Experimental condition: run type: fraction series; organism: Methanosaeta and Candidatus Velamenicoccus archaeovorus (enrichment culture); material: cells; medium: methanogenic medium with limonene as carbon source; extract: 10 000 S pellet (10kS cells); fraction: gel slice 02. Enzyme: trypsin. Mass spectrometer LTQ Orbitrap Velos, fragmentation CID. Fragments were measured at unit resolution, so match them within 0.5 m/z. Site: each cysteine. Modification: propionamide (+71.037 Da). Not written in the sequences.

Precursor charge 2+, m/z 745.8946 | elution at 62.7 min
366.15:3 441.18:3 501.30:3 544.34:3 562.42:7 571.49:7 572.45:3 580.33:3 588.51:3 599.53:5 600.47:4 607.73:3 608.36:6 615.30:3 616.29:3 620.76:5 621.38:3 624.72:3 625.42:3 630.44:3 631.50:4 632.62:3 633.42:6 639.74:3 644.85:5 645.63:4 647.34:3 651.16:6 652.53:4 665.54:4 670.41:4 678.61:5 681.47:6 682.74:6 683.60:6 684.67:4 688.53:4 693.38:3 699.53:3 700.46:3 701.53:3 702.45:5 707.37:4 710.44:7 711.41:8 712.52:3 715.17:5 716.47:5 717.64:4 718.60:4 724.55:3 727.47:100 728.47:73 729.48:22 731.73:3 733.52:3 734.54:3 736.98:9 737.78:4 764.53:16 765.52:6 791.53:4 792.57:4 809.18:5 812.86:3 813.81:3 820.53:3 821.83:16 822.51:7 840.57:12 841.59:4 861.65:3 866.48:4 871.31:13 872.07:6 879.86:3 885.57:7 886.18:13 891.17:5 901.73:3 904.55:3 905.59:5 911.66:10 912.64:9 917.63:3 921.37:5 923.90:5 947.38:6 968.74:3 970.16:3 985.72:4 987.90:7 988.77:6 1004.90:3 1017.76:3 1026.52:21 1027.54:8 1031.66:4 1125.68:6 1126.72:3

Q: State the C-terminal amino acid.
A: Arginine (R).

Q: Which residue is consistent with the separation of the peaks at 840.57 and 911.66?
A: It works out to 71.09, which fits alanine (A) (residue mass 71.04).

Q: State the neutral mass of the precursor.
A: 1489.775 Da, calculated as (m/z − 1.00728) × 2.

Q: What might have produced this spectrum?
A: TTYVDALPGLIDGR (near certain, 99%)

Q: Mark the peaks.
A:
ion	m/z
b3	366.15
b5	580.33
y6	630.44
b6-18	633.42
y7-17	710.44
y7	727.47
parent-18^2	736.98
b7	764.53
b7 iso1	765.52
y8-18	822.51
y8	840.57
y8 iso1	841.59
y9	911.66
y10	1026.52
y10 iso1	1027.54
b10	1031.66
y11	1125.68

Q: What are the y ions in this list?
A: y6, y7, y8, y9, y10 and y11.